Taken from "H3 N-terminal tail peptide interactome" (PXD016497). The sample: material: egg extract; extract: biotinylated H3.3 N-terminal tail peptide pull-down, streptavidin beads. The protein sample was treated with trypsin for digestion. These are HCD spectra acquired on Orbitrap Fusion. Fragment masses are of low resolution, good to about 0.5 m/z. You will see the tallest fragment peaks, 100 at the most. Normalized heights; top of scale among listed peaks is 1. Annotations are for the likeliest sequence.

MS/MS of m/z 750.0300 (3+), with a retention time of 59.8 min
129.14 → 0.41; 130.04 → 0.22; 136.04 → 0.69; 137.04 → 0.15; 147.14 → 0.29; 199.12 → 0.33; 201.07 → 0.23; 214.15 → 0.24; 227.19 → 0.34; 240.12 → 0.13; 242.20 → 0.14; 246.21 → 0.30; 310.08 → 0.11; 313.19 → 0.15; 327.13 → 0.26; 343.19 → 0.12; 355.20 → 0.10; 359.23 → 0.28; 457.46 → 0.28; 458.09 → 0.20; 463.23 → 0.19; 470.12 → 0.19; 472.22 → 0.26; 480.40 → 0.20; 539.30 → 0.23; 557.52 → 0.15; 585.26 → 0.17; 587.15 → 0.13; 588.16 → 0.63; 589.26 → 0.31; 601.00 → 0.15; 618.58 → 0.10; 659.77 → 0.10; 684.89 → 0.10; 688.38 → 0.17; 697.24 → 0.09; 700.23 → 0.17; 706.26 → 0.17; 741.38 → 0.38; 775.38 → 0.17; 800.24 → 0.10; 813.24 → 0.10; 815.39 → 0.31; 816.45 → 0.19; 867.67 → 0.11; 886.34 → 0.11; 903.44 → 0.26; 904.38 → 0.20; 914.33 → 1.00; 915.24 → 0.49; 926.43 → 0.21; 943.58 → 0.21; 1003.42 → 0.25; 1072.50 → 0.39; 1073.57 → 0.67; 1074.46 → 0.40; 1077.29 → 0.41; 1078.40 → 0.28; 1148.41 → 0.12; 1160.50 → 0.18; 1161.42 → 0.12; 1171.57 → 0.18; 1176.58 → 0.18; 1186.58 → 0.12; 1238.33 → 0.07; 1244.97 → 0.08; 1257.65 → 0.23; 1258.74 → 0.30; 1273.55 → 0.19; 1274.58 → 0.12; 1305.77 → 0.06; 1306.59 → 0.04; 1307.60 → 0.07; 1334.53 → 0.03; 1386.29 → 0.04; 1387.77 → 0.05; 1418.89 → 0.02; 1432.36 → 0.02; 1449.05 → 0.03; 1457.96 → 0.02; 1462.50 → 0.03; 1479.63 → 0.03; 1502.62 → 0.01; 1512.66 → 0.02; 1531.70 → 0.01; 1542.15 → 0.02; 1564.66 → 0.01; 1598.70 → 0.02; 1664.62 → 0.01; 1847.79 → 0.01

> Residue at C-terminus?
K, that is, lysine.

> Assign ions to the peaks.
914.33 b8 | 136.04 imm(Y) | 588.16 b5 | 915.24 b8 iso1 | 1077.29 b9 | 129.14 y1-H2O | 1072.50 y9 | 589.26 b5 iso1 | 815.39 y7 | 246.21 y2 | 147.14 y1 | 1078.40 b9 iso1 | 359.23 y3 | 472.22 y4 | 1003.42 y17^2 | 539.30 b9^2 | 943.58 y8 | 926.43 y8-NH3 | 458.09 b8^2 | 816.45 y7 iso1 | 1176.58 b10 | 1171.57 y10 | 700.23 y6 | 585.26 y5 | 343.19 b6^2 | 886.34 a8 | 1305.77 b11 | 1306.59 b11 iso1 | 1334.53 y11

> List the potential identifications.
SRDNDPNDYVEQDDILIVK
Confidence in the match: 0.99

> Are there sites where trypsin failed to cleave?
The sequence shows 1: after R2.

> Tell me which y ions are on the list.
y1, y2, y3, y4, y5, y6, y7, y8, y9, y10, y11 and y17.

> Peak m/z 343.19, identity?
m/z 343.19 = b6^2; the first 6 residues (SRDNDP), charge 2+.

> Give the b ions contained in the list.
b5, b6, b8, b9, b10 and b11.